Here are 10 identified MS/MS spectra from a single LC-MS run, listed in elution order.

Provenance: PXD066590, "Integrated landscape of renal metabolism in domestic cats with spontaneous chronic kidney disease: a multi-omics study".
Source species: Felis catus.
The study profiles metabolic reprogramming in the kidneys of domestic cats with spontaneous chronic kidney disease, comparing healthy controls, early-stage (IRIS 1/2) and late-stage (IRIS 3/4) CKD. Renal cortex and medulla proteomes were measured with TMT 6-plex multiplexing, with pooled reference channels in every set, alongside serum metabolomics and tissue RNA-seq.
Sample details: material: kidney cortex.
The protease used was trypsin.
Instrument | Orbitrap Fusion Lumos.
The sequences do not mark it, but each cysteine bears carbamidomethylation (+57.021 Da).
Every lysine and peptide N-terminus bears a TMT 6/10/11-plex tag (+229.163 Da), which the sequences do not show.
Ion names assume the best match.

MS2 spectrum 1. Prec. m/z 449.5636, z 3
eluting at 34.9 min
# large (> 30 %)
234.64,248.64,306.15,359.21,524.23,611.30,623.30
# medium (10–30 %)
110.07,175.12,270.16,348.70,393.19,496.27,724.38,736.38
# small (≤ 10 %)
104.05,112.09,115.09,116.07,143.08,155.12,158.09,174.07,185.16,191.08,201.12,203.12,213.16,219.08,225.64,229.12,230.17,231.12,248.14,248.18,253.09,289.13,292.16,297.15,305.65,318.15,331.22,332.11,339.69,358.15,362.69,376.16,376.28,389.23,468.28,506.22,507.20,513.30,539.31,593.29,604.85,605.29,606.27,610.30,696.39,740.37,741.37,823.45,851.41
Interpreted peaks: 175.12: y1; 393.19: y3; 524.23: y4; 623.30: y5; 736.38: y6; 851.41: y7; 359.21: b1; 496.27: b2; 248.64: b2++; 611.30: b3; 306.15: b3++; 724.38: b4; 362.69: b4++; 823.45: b5; 158.09: y1-NH3; 289.13: y2-NH3; 376.16: y3-NH3; 506.22: y4-H2O; 507.20: y4-NH3; 605.29: y5-H2O; 606.27: y5-NH3; 593.29: b3-H2O; 297.15: b3-H2O++; 331.22: a1; 468.28: a2; 696.39: a4; 185.16: int(LV-CO); 191.08: int(MS-CO); 201.12: int(DL-CO); 203.12: int(VM-CO); 213.16: int(LV); 219.08: int(MS); 229.12: int(DL); 231.12: int(VM); 253.09: int(HD); 318.15: int(VMS); 104.05: imm M; 110.07: imm H; 112.09: imm R-NH3; 230.17: intact tag
Shortlist:
1. EHDLVMSMR	confident, 99%
PTMs: only the fixed ones | Chemical formula: C53[13C]4H96N15[15N]O17S2 | Intensity explained: 81%

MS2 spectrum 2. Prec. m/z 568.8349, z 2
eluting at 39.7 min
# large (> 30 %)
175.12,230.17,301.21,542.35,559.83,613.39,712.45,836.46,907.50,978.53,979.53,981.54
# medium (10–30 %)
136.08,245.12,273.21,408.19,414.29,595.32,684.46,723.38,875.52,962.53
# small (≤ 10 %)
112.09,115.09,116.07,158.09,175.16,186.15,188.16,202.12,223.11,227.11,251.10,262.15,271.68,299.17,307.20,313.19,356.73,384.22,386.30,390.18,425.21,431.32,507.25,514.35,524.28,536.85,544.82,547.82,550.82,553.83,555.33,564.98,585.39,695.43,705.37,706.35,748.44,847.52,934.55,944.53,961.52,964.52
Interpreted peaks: 175.12: y1; 262.15: y2; 425.21: y3; 524.28: y4; 595.32: y5; 723.38: y6; 836.46: y7; 301.21: b1; 414.29: b2; 542.35: b3; 613.39: b4; 712.45: b5; 875.52: b6; 158.09: y1-NH3; 245.12: y2-NH3; 408.19: y3-NH3; 507.25: y4-NH3; 705.37: y6-H2O; 706.35: y6-NH3; 695.43: b5-NH3; 944.53: b7-H2O; 273.21: a1; 386.30: a2; 514.35: a3; 585.39: a4; 684.46: a5; 847.52: a6; 559.83: p-H2O++; 223.11: int(YS-CO); 251.10: int(YS); 299.17: int(QAV); 313.19: int(LQA); 112.09: imm R-NH3; 136.08: imm Y; 230.17: intact tag
Shortlist:
1. ALQAVYSR	confident, 99%
PTMs: only the fixed ones | Chemical formula: C48[13C]4H86N13[15N]O14 | Intensity explained: 65%

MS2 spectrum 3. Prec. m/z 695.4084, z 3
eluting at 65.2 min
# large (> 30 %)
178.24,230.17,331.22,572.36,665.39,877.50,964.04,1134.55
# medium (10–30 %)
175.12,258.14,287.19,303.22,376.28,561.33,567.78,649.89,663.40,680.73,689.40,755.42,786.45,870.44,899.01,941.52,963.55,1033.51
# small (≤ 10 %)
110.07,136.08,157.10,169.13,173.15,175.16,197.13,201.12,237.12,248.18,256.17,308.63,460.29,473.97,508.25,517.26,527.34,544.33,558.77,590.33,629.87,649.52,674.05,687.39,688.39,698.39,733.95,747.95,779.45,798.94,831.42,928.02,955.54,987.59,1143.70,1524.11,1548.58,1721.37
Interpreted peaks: 175.12: y1; 590.33: y5; 689.40: y6; 786.45: y7; 1143.70: y8; 572.36: y8++; 629.87: y9++; 665.39: y10++; 779.45: y12++; 877.50: y14++; 331.22: b1; 527.34: b3; 941.52: b7; 649.89: b8++; 747.95: b10++; 899.01: b13++; 303.22: a1; 169.13: int(PV-CO); 197.13: int(PV); 544.33: int(ADK); 230.17: intact tag
Shortlist:
1. TPVIDADKPVSSQLR	confident, 99%
PTMs: only the fixed ones | Chemical formula: C86[13C]8H160N22[15N]2O28 | Intensity explained: 52%

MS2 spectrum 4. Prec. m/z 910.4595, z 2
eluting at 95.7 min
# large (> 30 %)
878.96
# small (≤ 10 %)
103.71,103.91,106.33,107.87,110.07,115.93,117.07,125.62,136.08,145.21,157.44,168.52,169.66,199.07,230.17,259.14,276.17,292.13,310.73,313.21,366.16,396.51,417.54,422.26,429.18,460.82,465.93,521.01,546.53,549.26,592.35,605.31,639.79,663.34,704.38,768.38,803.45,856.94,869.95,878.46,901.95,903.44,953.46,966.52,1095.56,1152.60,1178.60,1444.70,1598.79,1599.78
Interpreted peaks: 276.17: y2; 549.26: y5; 953.46: y8; 768.38: b4; 259.14: y2-NH3; 605.31: b3-CH4SO; 704.38: b4-CH4SO; 803.45: b5-CH4SO; 966.52: b6-CH4SO; 878.46: p-CH4SO++; 901.95: p-NH3++; 136.08: imm Y; 230.17: intact tag
Shortlist:
1. M[Oxidation]YEVVYQIGSETR	fairly confident, 90%
PTMs: oxidation on M1 | Chemical formula: C77[13C]4H127N18[15N]O26S | Intensity explained: 20%

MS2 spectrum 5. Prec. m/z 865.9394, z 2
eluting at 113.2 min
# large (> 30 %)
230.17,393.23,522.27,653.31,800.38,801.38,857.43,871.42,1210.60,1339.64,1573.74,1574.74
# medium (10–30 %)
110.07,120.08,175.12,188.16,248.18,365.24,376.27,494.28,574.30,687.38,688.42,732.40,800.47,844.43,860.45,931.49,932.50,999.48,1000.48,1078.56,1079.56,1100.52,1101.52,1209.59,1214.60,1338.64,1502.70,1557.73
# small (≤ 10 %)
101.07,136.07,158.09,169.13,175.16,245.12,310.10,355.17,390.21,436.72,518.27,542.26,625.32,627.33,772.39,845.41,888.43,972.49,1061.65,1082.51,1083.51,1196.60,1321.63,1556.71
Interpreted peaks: 175.12: y1; 390.21: y3; 518.27: y4; 732.40: y6; 860.45: y7; 931.49: y8; 1078.56: y9; 1209.59: y10; 1338.64: y11; 393.23: b1; 522.27: b2; 653.31: b3; 800.38: b4; 871.42: b5; 999.48: b6; 1100.52: b7; 158.09: y1-NH3; 245.12: y2-NH3; 1082.51: b7-H2O; 365.24: a1; 494.28: a2; 625.32: a3; 772.39: a4; 101.07: imm Q; 120.08: imm F; 136.07: imm Y; 230.17: intact tag; 1083.51: b7-H2O iso1
Shortlist:
1. YEMFAQTLQQSR	confident, 99%
PTMs: only the fixed ones | Chemical formula: C73[13C]4H120N19[15N]O23S | Intensity explained: 47%

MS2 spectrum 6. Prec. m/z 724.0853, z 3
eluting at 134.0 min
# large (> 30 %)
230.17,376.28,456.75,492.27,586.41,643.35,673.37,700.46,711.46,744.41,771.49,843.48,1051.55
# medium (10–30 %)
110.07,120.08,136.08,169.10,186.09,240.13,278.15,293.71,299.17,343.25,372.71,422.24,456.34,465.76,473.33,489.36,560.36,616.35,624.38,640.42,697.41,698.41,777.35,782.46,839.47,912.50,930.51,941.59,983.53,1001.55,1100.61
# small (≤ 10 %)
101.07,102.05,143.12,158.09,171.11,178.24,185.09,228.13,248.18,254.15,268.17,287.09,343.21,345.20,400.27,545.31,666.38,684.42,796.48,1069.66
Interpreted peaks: 343.21: y3; 624.38: y6; 839.47: y8; 1051.55: y10; 343.25: b1; 456.34: b2; 640.42: b4; 711.46: b5; 158.09: y1-NH3; 101.07: imm Q; 230.17: intact tag
Shortlist:
1. LLPSAPPTLPDSQPALPAR	fairly confident, 90%
PTMs: only the fixed ones | Chemical formula: C96[13C]4H165N24[15N]O28 | Intensity explained: 18%

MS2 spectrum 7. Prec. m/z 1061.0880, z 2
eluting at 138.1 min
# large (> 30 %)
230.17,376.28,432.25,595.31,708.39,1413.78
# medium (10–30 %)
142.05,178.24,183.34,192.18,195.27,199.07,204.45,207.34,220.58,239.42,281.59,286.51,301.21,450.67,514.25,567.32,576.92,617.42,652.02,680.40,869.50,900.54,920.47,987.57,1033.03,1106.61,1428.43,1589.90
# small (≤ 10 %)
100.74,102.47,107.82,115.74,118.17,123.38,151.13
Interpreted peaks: 376.28: y1; 617.42: y3; 900.54: y6; 987.57: y7; 1413.78: y11; 301.21: b1; 432.25: b2; 595.31: b3; 708.39: b4; 920.47: b6; 567.32: a3; 680.40: a4; 514.25: int(PDTLS); 230.17: intact tag
Shortlist:
1. AMYLPDTLSPADQLK	confident, 99%
PTMs: only the fixed ones | Chemical formula: C90[13C]8H159N19[15N]2O28S | Intensity explained: 62%

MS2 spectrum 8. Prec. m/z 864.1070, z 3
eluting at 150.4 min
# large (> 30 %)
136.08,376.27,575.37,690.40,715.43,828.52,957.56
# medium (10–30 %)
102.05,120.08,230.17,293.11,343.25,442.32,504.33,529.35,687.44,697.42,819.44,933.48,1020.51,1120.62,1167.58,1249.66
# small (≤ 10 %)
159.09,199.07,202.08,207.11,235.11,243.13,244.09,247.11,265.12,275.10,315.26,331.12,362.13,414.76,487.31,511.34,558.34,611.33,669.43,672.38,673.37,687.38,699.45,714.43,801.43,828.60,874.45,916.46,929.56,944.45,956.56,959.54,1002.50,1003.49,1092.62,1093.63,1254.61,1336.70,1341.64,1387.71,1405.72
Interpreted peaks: 376.27: y1; 504.33: y2; 575.37: y3; 690.40: y4; 819.44: y5; 933.48: y6; 1020.51: y7; 1167.58: y8; 1254.61: y9; 1341.64: y10; 343.25: b1; 442.32: b2; 529.35: b3; 715.43: b4; 828.52: b5; 957.56: b6; 1120.62: b7; 1249.66: b8; 1336.70: b9; 487.31: y2-NH3; 558.34: y3-NH3; 672.38: y4-H2O; 673.37: y4-NH3; 801.43: y5-H2O; 916.46: y6-NH3; 1002.50: y7-H2O; 1003.49: y7-NH3; 511.34: b3-H2O; 697.42: b4-H2O; 1405.72: b10-H2O; 315.26: a1; 687.44: a4; 929.56: a6; 202.08: int(SN); 207.11: int(SF-CO); 235.11: int(SF); 243.13: int(LE); 244.09: int(NE); 265.12: int(EY-CO); 275.10: int(EY-H2O); 293.11: int(EY); 331.12: int(SNE); 102.05: imm E; 120.08: imm F; 136.08: imm Y; 159.09: imm W; 230.17: intact tag
Shortlist:
1. IVSWLEYESSFSNEDAQK	confident, 99%
PTMs: only the fixed ones | Chemical formula: C111[13C]8H178N24[15N]2O38 | Intensity explained: 92%

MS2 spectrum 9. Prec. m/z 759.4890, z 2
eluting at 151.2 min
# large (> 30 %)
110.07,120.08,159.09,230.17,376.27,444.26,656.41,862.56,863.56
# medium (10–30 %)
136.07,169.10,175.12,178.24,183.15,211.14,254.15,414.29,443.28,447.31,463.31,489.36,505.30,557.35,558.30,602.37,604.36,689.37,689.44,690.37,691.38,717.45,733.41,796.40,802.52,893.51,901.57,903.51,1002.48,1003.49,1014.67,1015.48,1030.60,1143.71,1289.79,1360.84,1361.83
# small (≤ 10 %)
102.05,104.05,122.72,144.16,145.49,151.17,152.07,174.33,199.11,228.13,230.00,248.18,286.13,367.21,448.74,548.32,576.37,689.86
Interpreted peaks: 376.27: y1; 489.36: y2; 862.56: y5; 444.26: b2; 557.35: b3; 656.41: b4; 136.07: imm Y; 230.17: intact tag
Shortlist:
1. VDLVPYLLK	fairly confident, 95%
PTMs: only the fixed ones | Chemical formula: C68[13C]8H126N12[15N]2O17 | Intensity explained: 30%

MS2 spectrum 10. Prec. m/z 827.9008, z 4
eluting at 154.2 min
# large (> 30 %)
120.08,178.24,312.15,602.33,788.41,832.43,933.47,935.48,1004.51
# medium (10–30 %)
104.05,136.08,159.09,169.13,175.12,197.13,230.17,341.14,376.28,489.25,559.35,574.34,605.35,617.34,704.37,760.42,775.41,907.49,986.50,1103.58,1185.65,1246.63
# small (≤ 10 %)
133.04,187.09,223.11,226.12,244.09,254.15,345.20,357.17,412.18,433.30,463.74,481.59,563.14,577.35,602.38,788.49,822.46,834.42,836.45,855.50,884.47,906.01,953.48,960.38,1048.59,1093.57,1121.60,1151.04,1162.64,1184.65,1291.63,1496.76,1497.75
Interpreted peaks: 175.12: y1; 617.34: y6; 704.37: y7; 775.41: y8; 832.43: y9; 933.47: y10; 1004.51: y11; 1103.58: y12; 1291.63: y14; 345.20: b1; 489.25: b3; 602.33: b4; 788.41: b5; 935.48: b6; 1246.63: b9; 986.50: y11-H2O; 574.34: a4; 760.42: a5; 907.49: a6; 169.13: int(PV-CO); 197.13: int(PV); 226.12: int(PGA); 244.09: int(GAD); 312.15: int(PVD); 341.14: int(DPGA); 412.18: int(PGADA); 104.05: imm M; 120.08: imm F; 133.04: imm C(cam); 159.09: imm W; 230.17: intact tag
Shortlist:
1. DSGLWFPVDPGADASLCGMVATGASGTNAVR	confident, 99%
PTMs: only the fixed ones | Chemical formula: C139[13C]4H223N38[15N]O47S2 | Intensity explained: 71%